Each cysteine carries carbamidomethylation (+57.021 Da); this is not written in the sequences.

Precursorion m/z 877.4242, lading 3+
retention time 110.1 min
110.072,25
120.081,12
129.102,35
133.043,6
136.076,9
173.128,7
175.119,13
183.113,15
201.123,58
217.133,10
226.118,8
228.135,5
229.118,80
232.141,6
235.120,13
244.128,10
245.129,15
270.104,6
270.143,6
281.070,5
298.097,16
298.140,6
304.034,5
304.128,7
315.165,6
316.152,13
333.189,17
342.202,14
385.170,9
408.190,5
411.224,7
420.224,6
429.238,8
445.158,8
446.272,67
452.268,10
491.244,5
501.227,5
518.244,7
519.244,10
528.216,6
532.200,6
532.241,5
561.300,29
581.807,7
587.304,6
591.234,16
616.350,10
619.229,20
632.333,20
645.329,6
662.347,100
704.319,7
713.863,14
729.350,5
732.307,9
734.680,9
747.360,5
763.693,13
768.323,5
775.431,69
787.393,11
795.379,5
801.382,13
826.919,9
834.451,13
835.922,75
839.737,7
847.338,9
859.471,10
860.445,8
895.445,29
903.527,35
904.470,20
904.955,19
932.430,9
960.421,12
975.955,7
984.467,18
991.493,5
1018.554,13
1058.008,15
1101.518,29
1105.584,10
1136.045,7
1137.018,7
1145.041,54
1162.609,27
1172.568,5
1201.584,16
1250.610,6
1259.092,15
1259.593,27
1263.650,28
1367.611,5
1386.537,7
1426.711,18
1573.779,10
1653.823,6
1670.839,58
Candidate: IDISSFCHPFYTGSDKITDITGR [very high]
Modifications: only the fixed ones
Chemical formula: C116H176N30O38S
Calculated monoisotopic mass: 2629.2483 Da
Matched intensity: 77%
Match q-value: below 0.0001
Source protein: Large ribosomal subunit protein bL31 (rpmE, A0AAI8MMD8)
Position in protein: 34-56
Residues whose order the peaks leave open: C7-H8
Interpreted peaks: y1 = 175.119, y2 = 232.141, y3 = 333.189, y4 = 446.272, y5 = 561.300, y6 = 662.347, y7 = 775.431, y8 = 903.527, y8++ = 452.268, y9 = 1018.554, y10 = 1105.584, y11 = 1162.609, y11++ = 581.807, y12 = 1263.650, y12++ = 632.333, y13 = 1426.711, y13++ = 713.863, y14 = 1573.779, y14++ = 787.393, y15 = 1670.839, y15++ = 835.922, y17++ = 984.467, y18++ = 1058.008, y19++ = 1101.518, y20++ = 1145.041, y20+++ = 763.693, y21++ = 1201.584, y21+++ = 801.382, y22++ = 1259.092, b2 = 229.118, b3 = 342.202, b4 = 429.238, b8 = 960.421, b11 = 1367.611, y15-NH3 = 1653.823, y15-H2O++ = 826.919, y16-H2O++ = 895.445, b4-H2O = 411.224, b6-H2O = 645.329, b17-H2O++ = 975.955, a2 = 201.123, a8 = 932.430, PF-CO internal = 217.133, HP internal = 235.120, DK internal = 244.128, PF internal = 245.129, CH-CO internal = 270.104, CH internal = 298.097, DIS-H2O internal = 298.140, DIS internal = 316.152, PFY internal = 408.190, SFCH internal = 532.200, immonium H = 110.072, immonium F = 120.081, immonium C(cam) = 133.043, immonium Y = 136.076, y22++ 13C = 1259.593

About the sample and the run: The sample originates from Helicobacter cinaedi CCUG 18818 = ATCC BAA-847. The sample: strain: ATCC BAA-847. Cleavage enzyme: trypsin. Acquisition instrument: Q Exactive HF.